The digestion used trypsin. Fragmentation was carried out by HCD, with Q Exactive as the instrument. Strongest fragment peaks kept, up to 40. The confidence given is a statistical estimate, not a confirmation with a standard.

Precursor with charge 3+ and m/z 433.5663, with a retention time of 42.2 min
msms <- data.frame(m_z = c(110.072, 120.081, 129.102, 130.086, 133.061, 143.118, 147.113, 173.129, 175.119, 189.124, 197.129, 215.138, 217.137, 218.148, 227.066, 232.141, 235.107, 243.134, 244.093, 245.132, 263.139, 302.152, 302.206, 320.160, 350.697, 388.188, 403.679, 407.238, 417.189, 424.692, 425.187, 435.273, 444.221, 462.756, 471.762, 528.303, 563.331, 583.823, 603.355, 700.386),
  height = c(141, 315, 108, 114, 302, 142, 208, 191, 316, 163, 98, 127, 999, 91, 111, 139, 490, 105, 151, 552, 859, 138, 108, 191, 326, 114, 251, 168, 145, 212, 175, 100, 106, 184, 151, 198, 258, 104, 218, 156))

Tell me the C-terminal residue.
Arginine (R)

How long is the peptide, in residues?
Peptide length = 10 residues.

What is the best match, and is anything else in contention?
DQLELHQFLR (very high)

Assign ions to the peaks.
m/z 350.697: y5++
m/z 175.119: y1
m/z 120.081: imm. F
m/z 563.331: y4
m/z 528.303: y8++
m/z 462.756: y7-H2O++
m/z 407.238: y6++
m/z 700.386: y5
m/z 244.093: b2
m/z 471.762: y7++
m/z 110.072: imm. H
m/z 227.066: b2-NH3
m/z 583.823: y9-NH3++
m/z 435.273: y3

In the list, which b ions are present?
b2.

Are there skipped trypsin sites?
No missed sites.